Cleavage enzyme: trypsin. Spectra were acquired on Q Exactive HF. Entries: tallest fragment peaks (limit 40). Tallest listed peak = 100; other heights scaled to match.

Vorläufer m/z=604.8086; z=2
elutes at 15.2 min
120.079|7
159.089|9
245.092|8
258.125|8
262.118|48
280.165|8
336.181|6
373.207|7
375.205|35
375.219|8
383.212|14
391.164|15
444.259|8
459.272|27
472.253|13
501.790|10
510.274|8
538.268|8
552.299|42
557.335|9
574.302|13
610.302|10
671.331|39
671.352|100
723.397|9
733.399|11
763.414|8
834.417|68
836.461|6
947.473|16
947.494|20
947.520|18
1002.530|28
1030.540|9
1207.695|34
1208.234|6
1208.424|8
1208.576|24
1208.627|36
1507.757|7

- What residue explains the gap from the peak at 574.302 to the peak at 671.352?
  For a gap of 97.050, the match is proline (P), with residue mass 97.053.

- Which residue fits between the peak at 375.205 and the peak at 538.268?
  Gap: 163.063 | Match: tyrosine (Y) | Residue mass: 163.063

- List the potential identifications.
  FNIYPDGGVAR
How sure: 0.99

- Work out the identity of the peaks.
  - 120.079: immonium F
- 245.092: b2-NH3
- 262.118: b2
- 336.181: y7^2
- 375.205: b3
- 459.272: y5
- 510.274: a4
- 538.268: b4
- 574.302: y6
- 671.352: y7
- 834.417: y8
- 947.494: y9

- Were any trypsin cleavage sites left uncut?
  None present.

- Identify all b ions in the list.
  b2, b3 and b4.

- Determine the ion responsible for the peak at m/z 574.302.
  m/z 574.302 represents y6, namely the last 6 residues (DGGVAR), charge 1+.

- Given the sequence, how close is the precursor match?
  The error is +3.4 ppm, given a calculated m/z of 604.8066.